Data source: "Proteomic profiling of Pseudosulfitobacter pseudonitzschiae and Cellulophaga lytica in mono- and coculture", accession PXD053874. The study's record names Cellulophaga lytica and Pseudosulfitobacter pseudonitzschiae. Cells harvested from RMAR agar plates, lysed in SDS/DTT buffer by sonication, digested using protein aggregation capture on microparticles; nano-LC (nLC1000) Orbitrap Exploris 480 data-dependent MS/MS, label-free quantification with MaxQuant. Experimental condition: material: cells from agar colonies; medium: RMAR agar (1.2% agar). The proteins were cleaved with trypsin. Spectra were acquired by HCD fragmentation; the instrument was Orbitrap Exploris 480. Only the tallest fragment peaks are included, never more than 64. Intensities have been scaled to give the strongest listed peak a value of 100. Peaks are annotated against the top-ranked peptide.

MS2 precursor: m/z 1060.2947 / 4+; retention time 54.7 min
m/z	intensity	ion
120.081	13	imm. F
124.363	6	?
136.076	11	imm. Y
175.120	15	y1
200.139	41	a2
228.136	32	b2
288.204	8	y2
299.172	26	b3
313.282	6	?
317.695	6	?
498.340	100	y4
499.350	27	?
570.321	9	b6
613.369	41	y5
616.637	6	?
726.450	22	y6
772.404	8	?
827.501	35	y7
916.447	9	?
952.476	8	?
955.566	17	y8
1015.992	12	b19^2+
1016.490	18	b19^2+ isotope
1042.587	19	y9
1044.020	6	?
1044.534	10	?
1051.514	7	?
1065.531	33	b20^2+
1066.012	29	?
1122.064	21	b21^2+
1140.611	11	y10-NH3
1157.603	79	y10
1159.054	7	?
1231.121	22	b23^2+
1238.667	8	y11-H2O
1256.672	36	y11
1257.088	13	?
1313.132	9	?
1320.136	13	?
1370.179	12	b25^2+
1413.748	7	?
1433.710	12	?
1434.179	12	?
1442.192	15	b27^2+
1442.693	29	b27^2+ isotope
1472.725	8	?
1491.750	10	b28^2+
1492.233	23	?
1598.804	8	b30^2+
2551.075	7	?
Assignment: NIAVTAPYMHDGRFGSLEAVLAFYDSGVVDSQTLDPLLR (confidence 0.90)
Modified residues: none
Molecular formula: C190H293N49O59S
Intensity explained: 74%
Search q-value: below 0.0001
Source protein: Cytochrome-c peroxidase (Celly_0909, F0RDJ3)
Measured neutral mass: 4237.150 Da
Residues whose order the peaks leave open: N1-I2, V4-A6, P7-A19, A22-F23, Y24-D25, S26-G27, P36-L37